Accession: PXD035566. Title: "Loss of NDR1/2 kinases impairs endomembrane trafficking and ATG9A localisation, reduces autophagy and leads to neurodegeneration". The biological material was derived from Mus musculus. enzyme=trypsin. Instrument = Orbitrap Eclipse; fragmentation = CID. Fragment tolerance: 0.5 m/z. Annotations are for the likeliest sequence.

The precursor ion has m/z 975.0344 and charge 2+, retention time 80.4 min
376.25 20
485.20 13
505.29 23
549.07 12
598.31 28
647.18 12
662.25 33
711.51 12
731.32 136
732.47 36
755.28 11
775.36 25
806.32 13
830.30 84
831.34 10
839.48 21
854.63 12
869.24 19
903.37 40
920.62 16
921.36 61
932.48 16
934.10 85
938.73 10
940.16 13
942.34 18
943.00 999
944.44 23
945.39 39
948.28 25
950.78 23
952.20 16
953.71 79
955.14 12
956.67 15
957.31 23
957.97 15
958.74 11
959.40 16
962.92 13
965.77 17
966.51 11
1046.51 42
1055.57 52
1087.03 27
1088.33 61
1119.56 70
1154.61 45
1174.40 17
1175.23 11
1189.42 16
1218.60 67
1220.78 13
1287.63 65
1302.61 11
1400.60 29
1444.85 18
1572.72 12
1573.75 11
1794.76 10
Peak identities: 376.25 is y1; 505.29 is y2; 662.25 is b4; 731.32 is y4; 732.47 is y4 isotope; 775.36 is b5; 830.30 is y5; 831.34 is y5 isotope; 903.37 is b6; 945.39 is y6; 1046.51 is y7; 1119.56 is b8; 1218.60 is b9; 1400.60 is y10
Putative peptide: [+229.1629]-M[+15.9949]TAILQTDVPEEK[+229.1629] (confidence 99%)
Mods: a TMT 6/10/11-plex tag on the N-terminus, oxidation on M1 and a TMT 6/10/11-plex tag on K13 | Explained intensity: 24% | From protein: 480-kDa ankyrinG (Ank3, W6PPR4) | Location: 1914-1926 | Protein's organism: Mus musculus | Neutral mass: 1948.054 Da